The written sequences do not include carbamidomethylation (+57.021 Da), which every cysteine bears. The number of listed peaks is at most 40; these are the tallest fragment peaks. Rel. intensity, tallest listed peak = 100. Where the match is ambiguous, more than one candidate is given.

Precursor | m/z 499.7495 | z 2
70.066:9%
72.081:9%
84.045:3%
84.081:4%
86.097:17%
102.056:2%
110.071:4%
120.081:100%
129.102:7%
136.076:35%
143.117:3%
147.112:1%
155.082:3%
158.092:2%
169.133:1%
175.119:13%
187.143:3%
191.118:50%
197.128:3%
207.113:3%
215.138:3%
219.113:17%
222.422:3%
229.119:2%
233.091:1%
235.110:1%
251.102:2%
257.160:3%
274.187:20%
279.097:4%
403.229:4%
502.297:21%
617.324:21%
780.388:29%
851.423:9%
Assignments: y1 +R = 175.12, y2 +V = 274.19, y3 +E = 403.23, y4 +V = 502.30, y5 +D = 617.32, y6 +Y = 780.39, y7 +A = 851.42, b2 +FA = 219.11, y1-NH3 = 158.09, y2-NH3 = 257.16, a2 = 191.12, int VE = 229.12, int YD-CO = 251.10, int YD = 279.10, imm. V = 72.08, imm. E-H2O = 84.05, imm. E = 102.06, imm. F = 120.08, imm. Y = 136.08
Best match: FAYDVEVR (very strong)
Modifications: none
Elemental formula: C46H67N11O14
Error: -2.5 ppm
Matched intensity: 84%
Backbone bonds with an ion: 7 of 7
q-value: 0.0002
Neutral mass: 997.484 Da
Stretches of unproven order: none

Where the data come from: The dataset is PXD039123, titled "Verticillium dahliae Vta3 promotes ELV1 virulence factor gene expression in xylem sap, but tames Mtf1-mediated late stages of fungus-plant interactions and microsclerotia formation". The biological source of the sample is Verticillium dahliae JR2. Sample details: strain: JR2; material: mycelium; medium: potato dextrose medium; time: 5 days growth; extract: GFP-Trap pull-down eluate. Proteolysis: trypsin. For these measurements the instrument was Q Exactive HF. The software merged each recognised isotope cluster into one peak at charge 1.